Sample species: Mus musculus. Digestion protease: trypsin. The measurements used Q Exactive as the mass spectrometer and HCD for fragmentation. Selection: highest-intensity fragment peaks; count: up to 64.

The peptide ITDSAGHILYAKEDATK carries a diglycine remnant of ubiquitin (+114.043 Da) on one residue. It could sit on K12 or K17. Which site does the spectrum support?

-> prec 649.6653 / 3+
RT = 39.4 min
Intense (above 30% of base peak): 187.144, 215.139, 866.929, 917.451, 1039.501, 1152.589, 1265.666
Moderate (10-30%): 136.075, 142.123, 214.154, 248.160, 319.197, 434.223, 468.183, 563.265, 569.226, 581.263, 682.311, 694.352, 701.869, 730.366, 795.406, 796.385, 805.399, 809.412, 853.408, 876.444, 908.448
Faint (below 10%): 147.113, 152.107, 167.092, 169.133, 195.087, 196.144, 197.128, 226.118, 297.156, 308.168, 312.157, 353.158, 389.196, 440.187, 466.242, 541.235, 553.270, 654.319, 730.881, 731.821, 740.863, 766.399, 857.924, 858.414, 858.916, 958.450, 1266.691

Assigned site K12: ITDSAGHILYAK(+114.04)EDATK. Ion evidence (y2 at 248.160, y3 at 319.197 and y5 at 563.265) fits K12, not K17.

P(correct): 0.99
Ions assigned: 147.113 y1 | 248.160 y2 | 319.197 y3 | 434.223 y4 | 563.265 y5 | 805.399 y6 | 876.444 y7 | 1039.501 y8 | 1152.589 y9 | 1265.666 y10 | 701.869 y11²⁺ | 809.412 y14²⁺ | 866.929 y15²⁺ | 917.451 y16²⁺ | 215.139 b2 | 682.311 b7 | 795.406 b8 | 857.924 y15-H2O²⁺ | 858.414 y15-NH3²⁺ | 908.448 y16-H2O²⁺ | 197.128 b2-H2O | 312.157 b3-H2O | 389.196 b8-H2O²⁺ | 187.144 a2 | 654.319 a7 | 167.092 int. GH-CO | 195.087 int. GH | 308.168 int. GHI | 353.158 int. SAGH | 136.075 immonium Y | 858.916 y15-NH3²⁺ iso1